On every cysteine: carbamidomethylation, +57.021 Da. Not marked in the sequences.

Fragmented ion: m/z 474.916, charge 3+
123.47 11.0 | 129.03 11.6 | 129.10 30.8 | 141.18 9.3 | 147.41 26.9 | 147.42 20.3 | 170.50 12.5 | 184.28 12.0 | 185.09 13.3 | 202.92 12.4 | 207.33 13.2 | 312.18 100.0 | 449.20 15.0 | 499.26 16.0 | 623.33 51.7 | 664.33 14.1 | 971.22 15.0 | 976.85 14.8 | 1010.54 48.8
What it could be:
1. DPTVTASKPVDHR: 90%
Mods: none; Chemical formula: C60H99N19O21; Calculated mass: 1421.7263 Da; Matched intensity: 48%; Protein match: 26S proteasome non-ATPase regulatory subunit 5 (LOC113500662, A0A7E5WAV8); Protein positions: 370-382; Species: Trichoplusia ni; Observed mass: 1421.726 Da; Stretches of unproven order: D1-V4, T5-K8, P9-D11, H12-R13
Peak assignments:
* 185.09 = a2
* 312.18 = y2
* 623.33 = y5
* 1010.54 = y9

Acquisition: Organisms in this study: Spodoptera frugiperda and Trichoplusia ni. Sample details: strain: High Five; material: cells; extract: tryptic peptides, high pH reversed-phase prefractionated; method: MaxQuant Andromeda peak list, HCD FTMS. The digesting enzyme was trypsin. Charge deconvolution was applied to those fragments whose charge was readable.